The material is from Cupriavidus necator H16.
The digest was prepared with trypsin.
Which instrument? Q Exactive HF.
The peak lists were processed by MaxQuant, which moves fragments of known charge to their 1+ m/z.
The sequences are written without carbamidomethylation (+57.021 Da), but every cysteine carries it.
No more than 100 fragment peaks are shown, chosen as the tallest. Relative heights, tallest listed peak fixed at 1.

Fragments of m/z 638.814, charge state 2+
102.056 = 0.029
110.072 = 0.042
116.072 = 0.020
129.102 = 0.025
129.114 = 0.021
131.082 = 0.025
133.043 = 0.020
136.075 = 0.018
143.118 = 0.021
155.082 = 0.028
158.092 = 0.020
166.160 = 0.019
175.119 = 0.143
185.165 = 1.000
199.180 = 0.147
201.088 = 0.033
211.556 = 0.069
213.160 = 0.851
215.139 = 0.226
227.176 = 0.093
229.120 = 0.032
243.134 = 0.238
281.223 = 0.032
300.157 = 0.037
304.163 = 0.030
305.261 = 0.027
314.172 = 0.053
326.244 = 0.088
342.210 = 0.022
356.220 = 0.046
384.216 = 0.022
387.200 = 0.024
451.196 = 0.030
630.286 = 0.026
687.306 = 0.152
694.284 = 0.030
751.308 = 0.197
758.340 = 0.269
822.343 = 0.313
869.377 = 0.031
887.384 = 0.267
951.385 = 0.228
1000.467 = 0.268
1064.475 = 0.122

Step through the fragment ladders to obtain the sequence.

Precursor m/z = 638.814, charge = 2+, neutral mass = 1275.613 Da.

For the y series, read from the C-terminus and start from water plus a proton (19.018):
y1 175.119: +156.101 = R
y2 304.163: +129.044 = E
y3 451.196: +147.033 = M(+15.99)
y5 694.284: +243.088 = a gap that could be D + Q, or E + N, or G + W
y6 751.308: +57.024 = G
y7 822.343: +71.035 = A
y8 951.385: +129.042 = E
y9 1064.475: +113.090 = L/I
Remainder from the last y ion to MH+: 212.15 = a gap that could be L/I + V

b series, N-terminal end first, starting from the mass of a proton (1.007):
b2 213.160: +212.153 = a gap that could be L/I + V
b3 326.244: +113.084 = L/I

So far the sequence reads [212.153]LEAG[243.088]M[Oxidation]ER, with masses in place of the unread parts. Each L may be isoleucine.

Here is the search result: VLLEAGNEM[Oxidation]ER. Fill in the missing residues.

The gap of 212.153 is VL, calculated 212.152.
The gap of 243.088 is NE, calculated 243.086.
Total: 1275.613 Da calculated, 1275.613 Da from the precursor.

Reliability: 0.99
Peak labels: y1 (175.119), y2 (304.163), y3 (451.196), y5 (694.284), y6 (751.308), y7 (822.343), y8 (951.385), y9 (1064.475), b2 (213.160), b3 (326.244), y1-NH3 (158.092), y3-CH4SO (387.200), y5-CH4SO (630.286), y6-CH4SO (687.306), y7-CH4SO (758.340), y8-CH4SO (887.384), y9-CH4SO (1000.467), a2 (185.165), internal LL-CO (199.180), internal EA (201.088), internal LE-CO (215.139), internal LL (227.176), internal LE (243.134), internal LEA (314.172), internal LLE (356.220), imm. E (102.056), imm. R (129.114)